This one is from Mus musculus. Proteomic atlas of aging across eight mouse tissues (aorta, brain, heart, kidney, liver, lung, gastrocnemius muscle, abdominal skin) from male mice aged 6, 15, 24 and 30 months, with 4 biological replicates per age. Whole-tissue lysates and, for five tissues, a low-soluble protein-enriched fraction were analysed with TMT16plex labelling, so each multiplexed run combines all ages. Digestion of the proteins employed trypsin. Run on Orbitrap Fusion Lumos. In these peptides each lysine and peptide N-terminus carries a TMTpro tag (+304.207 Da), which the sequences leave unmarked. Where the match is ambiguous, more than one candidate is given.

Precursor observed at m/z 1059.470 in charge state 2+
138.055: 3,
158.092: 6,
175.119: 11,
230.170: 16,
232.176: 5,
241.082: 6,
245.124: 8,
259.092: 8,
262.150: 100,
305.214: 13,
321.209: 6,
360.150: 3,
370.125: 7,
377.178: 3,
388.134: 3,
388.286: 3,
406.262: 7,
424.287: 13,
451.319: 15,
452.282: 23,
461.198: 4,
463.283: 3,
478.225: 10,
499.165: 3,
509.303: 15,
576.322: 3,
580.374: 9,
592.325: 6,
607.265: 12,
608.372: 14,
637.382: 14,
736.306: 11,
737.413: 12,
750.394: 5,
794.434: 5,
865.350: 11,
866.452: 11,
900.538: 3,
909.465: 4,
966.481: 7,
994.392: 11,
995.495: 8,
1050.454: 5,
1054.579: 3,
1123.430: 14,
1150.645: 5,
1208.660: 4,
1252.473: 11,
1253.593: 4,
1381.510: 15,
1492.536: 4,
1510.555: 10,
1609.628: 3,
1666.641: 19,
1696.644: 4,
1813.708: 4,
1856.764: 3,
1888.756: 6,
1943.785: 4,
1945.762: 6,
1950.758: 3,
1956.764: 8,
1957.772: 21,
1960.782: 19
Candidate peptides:
1) FGVEEEEEEEETDSR - 99%
PTMs: only the fixed ones
Molecular formula: C81[13C]7H133N19[15N]2O39
Monoisotopic mass: 2116.9245 Da
Intensity explained: 69%
Stretches of unproven order: none
Peaks accounted for: 175.119 -> y1, 262.150 -> y2, 377.178 -> y3, 478.225 -> y4, 607.265 -> y5, 736.306 -> y6, 865.350 -> y7, 994.392 -> y8, 1123.430 -> y9, 1252.473 -> y10, 1381.510 -> y11, 1510.555 -> y12, 1609.628 -> y13, 1666.641 -> y14, 452.282 -> b1, 509.303 -> b2, 608.372 -> b3, 737.413 -> b4, 866.452 -> b5, 995.495 -> b6, 1253.593 -> b8, 1856.764 -> b13, 1943.785 -> b14, 158.092 -> y1-NH3, 245.124 -> y2-NH3, 360.150 -> y3-NH3, 461.198 -> y4-NH3, 1492.536 -> y12-H2O, 424.287 -> a1, 580.374 -> a3, 1050.454 -> parent-H2O++, 241.082 -> internal-EE-H2O, 259.092 -> internal-EE, 370.125 -> internal-EEE-H2O, 388.134 -> internal-EEE, 305.214 -> cleaved tag